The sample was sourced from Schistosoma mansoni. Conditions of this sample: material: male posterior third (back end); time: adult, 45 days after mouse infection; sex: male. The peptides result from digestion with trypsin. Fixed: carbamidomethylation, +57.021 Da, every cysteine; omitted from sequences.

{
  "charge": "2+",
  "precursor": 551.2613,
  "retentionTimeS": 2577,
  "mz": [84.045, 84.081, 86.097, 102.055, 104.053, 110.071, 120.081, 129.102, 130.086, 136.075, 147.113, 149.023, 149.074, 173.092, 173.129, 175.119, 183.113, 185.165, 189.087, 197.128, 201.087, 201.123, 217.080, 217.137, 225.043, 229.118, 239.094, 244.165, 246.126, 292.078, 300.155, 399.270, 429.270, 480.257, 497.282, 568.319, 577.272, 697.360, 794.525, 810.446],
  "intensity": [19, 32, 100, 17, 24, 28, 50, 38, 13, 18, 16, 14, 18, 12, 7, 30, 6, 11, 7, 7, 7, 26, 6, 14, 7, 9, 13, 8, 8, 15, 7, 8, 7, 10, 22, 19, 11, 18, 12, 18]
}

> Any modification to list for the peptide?
No modifications to list.

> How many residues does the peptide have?
It contains 9 residues.

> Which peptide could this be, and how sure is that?
MCIEAPPQR
Est. probability: 0.99

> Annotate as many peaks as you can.
84.045 [immonium E-H2O], 86.097 [immonium L/I], 102.055 [immonium E], 104.053 [immonium M], 175.119 [y1], 292.078 [b2], 480.257 [y4-NH3], 497.282 [y4], 568.319 [y5], 697.360 [y6], 810.446 [y7]

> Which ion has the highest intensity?
What appears at m/z 86.097 is immonium L/I, namely the immonium ion of leucine or isoleucine.

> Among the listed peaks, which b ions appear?
b2.